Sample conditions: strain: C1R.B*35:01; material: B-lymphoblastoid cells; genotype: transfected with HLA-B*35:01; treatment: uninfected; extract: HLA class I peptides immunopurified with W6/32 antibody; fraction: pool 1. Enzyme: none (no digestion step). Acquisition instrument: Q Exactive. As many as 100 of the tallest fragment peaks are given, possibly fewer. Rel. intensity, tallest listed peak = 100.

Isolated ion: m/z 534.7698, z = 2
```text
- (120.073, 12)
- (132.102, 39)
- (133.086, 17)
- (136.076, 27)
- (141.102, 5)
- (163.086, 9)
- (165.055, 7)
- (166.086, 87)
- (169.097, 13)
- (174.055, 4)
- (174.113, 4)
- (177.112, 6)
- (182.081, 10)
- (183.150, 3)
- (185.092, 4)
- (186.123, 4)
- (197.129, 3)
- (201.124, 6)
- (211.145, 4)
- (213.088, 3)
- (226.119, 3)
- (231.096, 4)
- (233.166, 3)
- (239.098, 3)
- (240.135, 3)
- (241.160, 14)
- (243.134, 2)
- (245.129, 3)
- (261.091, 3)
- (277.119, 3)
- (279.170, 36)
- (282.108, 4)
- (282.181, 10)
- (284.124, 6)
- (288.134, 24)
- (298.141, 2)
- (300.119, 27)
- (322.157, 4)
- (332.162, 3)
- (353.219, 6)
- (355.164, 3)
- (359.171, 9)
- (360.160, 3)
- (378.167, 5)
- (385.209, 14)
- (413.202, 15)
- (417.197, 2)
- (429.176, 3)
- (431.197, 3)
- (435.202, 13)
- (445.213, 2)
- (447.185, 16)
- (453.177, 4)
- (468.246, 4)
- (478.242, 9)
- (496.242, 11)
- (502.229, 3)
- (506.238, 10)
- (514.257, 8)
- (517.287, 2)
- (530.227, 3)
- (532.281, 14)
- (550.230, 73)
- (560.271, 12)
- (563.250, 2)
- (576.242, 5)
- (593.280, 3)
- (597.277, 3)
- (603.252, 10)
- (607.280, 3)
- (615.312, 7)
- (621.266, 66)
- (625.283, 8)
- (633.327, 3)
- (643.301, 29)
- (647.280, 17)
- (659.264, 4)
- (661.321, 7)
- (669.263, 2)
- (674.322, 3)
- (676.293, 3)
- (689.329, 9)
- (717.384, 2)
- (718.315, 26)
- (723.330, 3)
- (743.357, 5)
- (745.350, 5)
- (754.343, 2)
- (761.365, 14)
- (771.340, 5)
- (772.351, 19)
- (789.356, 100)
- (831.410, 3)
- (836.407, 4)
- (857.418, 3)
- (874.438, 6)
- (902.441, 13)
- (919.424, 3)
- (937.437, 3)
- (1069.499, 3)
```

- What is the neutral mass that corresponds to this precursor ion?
  It is 1067.525 Da, since (m/z − 1.00728) × 2 gives that value.

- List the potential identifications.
  FPSDITEFL - 99%

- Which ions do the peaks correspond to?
  132.102: y1 | 245.129: b2 | 279.170: y2 | 332.162: b3 | 429.176: b4-H2O | 447.185: b4 | 532.281: a5 | 560.271: b5 | 633.327: a6 | 643.301: b6-H2O | 661.321: b6 | 772.351: b7-H2O | 919.424: b8-H2O | 937.437: b8

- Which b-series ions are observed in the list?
  b2, b3, b4, b5, b6 and b8.